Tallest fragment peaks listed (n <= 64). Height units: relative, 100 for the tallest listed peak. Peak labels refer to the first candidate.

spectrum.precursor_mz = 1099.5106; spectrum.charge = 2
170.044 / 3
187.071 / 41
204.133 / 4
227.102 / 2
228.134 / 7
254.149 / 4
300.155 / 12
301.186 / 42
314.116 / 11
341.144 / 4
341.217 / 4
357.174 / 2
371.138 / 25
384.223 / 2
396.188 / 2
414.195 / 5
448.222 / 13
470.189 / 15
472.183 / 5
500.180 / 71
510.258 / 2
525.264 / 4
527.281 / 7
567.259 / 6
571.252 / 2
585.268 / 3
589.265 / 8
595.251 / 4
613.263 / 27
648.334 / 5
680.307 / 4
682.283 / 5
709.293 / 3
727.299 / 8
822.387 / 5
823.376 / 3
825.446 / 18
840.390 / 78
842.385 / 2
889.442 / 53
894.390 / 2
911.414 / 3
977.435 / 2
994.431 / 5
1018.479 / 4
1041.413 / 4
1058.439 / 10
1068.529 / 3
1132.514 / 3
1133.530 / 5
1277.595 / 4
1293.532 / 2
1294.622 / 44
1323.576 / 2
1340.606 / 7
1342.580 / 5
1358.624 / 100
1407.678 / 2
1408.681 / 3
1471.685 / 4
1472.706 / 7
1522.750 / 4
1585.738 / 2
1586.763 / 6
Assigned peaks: 204.133 y2, 301.186 y3, 448.222 y4, 648.334 y6, 889.442 y9, 1018.479 y10, 1132.514 y11, 1358.624 y13, 1585.738 y15, 314.116 b3, 371.138 b4, 500.180 b5, 613.263 b6, 727.299 b7, 840.390 b8, 384.223 y4-CH4SO, 825.446 y9-CH4SO, 1068.529 y11-CH4SO, 1294.622 y13-CH4SO, 1340.606 y13-H2O, 595.251 b6-H2O, 709.293 b7-H2O, 822.387 b8-H2O, 472.183 a5, 585.268 a6, 187.071 int GE, 227.102 int PE, 228.134 int LN, 300.155 int LGE, 341.144 int PEN, 341.217 int LNL, 357.174 int ELN, 414.195 int GELN, 470.189 int PENE, 589.265 int PGSSIM(+15.99)
Potential peptides:
1. C(+39.99)GLGELNLPENEPGSSIM(+15.99)PGK [moderate]
Observed mass: 2197.007 Da

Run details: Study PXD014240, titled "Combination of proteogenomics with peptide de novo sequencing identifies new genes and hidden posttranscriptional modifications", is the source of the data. The sample derives from Sordaria macrospora. The sample: strain: R19027 (wild type); genotype: wild type; genome: PRJNA391581; material: mycelium; time: 7 days; medium: BMM liquid medium; method: trypsin digestion, pH 8. Protein digestion was performed with trypsin.